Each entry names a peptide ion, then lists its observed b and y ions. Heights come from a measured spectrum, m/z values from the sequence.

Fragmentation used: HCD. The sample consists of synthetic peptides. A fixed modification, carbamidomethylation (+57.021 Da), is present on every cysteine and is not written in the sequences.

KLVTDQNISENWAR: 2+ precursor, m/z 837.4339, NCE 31
175.119 18 y1
242.186 13 b2
246.156 5 y2
341.255 36 b3
432.235 6 y3
442.302 11 b4
546.278 23 y4
557.329 23 b5
675.321 12 y5
685.388 4 b6
762.353 70 y6
799.431 4 b7
875.437 21 y7
912.515 12 b8
989.480 46 y8
1117.538 58 y9
1232.565 48 y10
1333.613 100 y11
1432.682 51 y12
1545.766 16 y13

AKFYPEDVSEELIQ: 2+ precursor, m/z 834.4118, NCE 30
147.076 100 y1
200.139 7 b2
260.160 51 y2
347.208 4 b3
373.245 3 y3
475.735 1 b8^2
502.287 1 y4
510.271 20 b4
519.251 2 b9^2
583.772 2 b10^2
607.324 1 b5
648.293 9 b11^2
704.835 3 b12^2
718.362 1 y6
736.366 3 b6
851.393 7 b7
932.457 2 y8
950.462 11 b8
1037.494 4 b9
1158.552 2 y10
1166.536 8 b10
1295.579 33 b11
1321.616 1 y11
1408.663 32 b12
1521.747 9 b13

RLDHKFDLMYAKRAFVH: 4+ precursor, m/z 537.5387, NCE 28
156.077 100 y1
255.145 3 y2
261.643 3 b4^2
325.690 60 b5^2
379.227 2 y6^2
385.219 58 b3
399.224 20 b6^2
414.746 1 y7^2
456.738 10 b7^2
496.277 6 y8^2
499.927 2 y12^3
513.280 7 b8^2
522.278 27 b4
542.626 17 y13^3
561.797 7 y9^2
578.800 4 b9^2
582.647 4 b14^3
588.312 53 y14^3
618.340 14 y10^2
629.352 6 y5
631.670 6 b15^3
650.373 4 b5
664.693 19 b16^3
675.853 22 y11^2
749.387 41 y12^2
813.435 4 y13^2
828.484 2 y7
991.547 2 y8

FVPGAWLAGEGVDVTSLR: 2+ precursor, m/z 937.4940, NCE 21
247.144 2 b2
472.255 1 b5
476.283 1 y4
658.335 1 b6
690.378 3 y6
771.419 2 b7
814.426 100 y16^2
842.456 2 b8
846.468 4 y8
863.960 2 y17^2
899.477 1 b9
1032.532 6 y10
1085.542 1 b11
1103.569 6 y11
1216.653 4 y12
1402.733 3 y13
1627.844 3 y16

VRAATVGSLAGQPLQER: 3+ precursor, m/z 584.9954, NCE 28
175.119 4 y1
256.177 1 b2
273.156 1 y4^2
299.687 1 b6^2
304.162 5 y2
321.682 33 y5^2
327.214 1 b3
328.198 1 b7^2
371.714 9 b8^2
385.711 1 y6^2
398.251 1 b4
428.256 13 b9^2
432.220 7 y3
449.741 1 y8^2
463.775 10 b10^2
492.285 3 b11^2
499.299 3 b5
506.283 1 y9^2
545.304 5 y4
556.315 3 b12^2
578.309 1 y11^2
598.367 6 b6
604.841 1 b13^2
642.357 100 y5
655.389 8 b7
725.412 6 b15^2
742.421 30 b8
770.416 8 y6
827.437 41 y7
855.505 19 b9
898.474 18 y8
926.542 7 b10
983.563 5 b11
1011.558 1 y9
1098.590 1 y10
1111.622 6 b12
1155.612 1 y11

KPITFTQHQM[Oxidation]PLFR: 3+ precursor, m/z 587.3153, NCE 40
175.119 71 y1
226.155 19 b2
294.181 19 b5^2
322.187 17 y2
339.239 12 b3
435.271 7 y3
440.287 4 b4
472.742 12 y7^2
477.264 6 b8^2
532.324 100 y4
660.830 4 y10^2
679.360 44 y5
711.353 8 y11^2
767.895 4 y12^2
807.418 22 y6
816.461 9 b7
944.477 11 y7
1072.536 4 y8
1173.583 4 y9

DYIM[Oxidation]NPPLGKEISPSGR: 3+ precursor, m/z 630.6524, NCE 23
208.616 3 y4^2
252.132 2 y5^2
279.098 34 b2
308.674 1 y6^2
392.182 16 b3
416.225 13 y4
437.243 1 y8^2
465.754 24 y9^2
503.257 29 y5
522.296 2 y10^2
539.217 15 b4
570.822 11 y11^2
573.287 1 b10^2
616.341 9 y6
619.349 91 y12^2
637.808 11 b11^2
653.260 12 b5
676.370 62 y13^2
694.350 7 b12^2
737.866 3 b13^2
745.384 6 y7
749.888 100 y14^2
806.430 57 y15^2
829.908 3 b15^2
960.450 5 b8
1274.609 2 b11
1387.693 1 b12

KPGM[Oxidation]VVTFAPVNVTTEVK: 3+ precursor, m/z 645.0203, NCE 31
147.113 21 y1
226.155 8 b2
246.181 21 y2
283.176 3 b3
314.678 2 b6^2
338.697 1 y6^2
365.202 8 b7^2
375.224 5 y3
395.719 1 y7^2
438.736 4 b8^2
445.253 1 y8^2
474.255 8 b9^2
476.271 16 y4
493.779 100 y9^2
522.781 9 b10^2
529.298 16 y10^2
572.315 2 b11^2
577.319 47 y5
628.349 11 b6
676.388 22 y6
678.871 3 b13^2
729.395 22 b14^2
729.396 22 b7
790.430 82 y7
844.440 1 b16^2
876.465 33 b8
889.499 26 y8
947.502 56 b9
986.552 73 y9
1057.589 6 y10
1143.623 2 b11
1204.657 2 y11
1257.666 2 b12
1305.705 1 y12

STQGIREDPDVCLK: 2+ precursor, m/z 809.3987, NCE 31
147.113 30 y1
260.197 25 y2
420.228 31 y3
519.296 37 y4
550.254 13 b10^2
679.804 7 b12^2
731.376 73 y6
887.422 100 b8
1099.501 70 b10
1131.546 6 y9
1198.570 25 b11
1244.630 17 y10
1358.600 17 b12
1471.685 12 b13